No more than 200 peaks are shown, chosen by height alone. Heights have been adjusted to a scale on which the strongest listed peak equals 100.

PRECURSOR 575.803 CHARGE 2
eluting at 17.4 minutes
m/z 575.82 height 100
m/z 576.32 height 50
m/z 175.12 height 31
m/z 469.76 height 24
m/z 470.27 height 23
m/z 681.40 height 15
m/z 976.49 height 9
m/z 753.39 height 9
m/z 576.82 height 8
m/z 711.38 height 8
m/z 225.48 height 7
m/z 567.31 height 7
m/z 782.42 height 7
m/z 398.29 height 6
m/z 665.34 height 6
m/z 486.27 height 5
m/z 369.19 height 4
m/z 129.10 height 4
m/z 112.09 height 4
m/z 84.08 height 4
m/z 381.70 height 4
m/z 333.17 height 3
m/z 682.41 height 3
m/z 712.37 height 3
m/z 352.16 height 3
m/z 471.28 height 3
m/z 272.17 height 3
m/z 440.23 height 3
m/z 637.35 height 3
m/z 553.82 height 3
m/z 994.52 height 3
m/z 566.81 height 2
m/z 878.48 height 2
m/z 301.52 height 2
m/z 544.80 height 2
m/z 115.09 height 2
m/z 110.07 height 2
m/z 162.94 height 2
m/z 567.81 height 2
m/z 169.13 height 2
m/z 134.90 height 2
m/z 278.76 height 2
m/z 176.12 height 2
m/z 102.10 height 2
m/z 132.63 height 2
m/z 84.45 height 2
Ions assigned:
  175.12 y1 +R
  486.27 y4 +PVD
  711.38 y6 +PQ
  782.42 y7 +A
  469.76 y8²⁺ +R
  369.19 b3 +PDR
  440.23 b4 +A
  665.34 b6 +PQ
  333.17 b6²⁺
  381.70 b7²⁺ +P
  976.49 b9 +VD
  352.16 b3-NH3
  637.35 a6
  566.81 parent-H2O²⁺
  112.09 imm(R-NH3)
  176.12 y1 iso1
  470.27 y8²⁺ iso1
Leading candidate: PDRAPQPVDR
Certainty: 99%
Not ruled out: none close
Chemical formula: C48H79N17O16; Bonds covered: 6 of 9; Protein match: Acyl-CoA dehydrogenase family protein (OGH68_05850, A0ABY6I230); Location: 2-11; Order taken from the database: P1-D2, P5-Q6, V8-D9

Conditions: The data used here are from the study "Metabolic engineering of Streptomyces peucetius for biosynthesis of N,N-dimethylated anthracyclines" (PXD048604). Source species: Streptomyces peucetius subsp. caesius. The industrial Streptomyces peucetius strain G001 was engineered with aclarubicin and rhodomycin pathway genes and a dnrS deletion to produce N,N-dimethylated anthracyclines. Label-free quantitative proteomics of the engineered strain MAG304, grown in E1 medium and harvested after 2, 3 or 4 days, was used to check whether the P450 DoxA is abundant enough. Peptides were generated by digestion with trypsin. Setup: Q Exactive HF, HCD.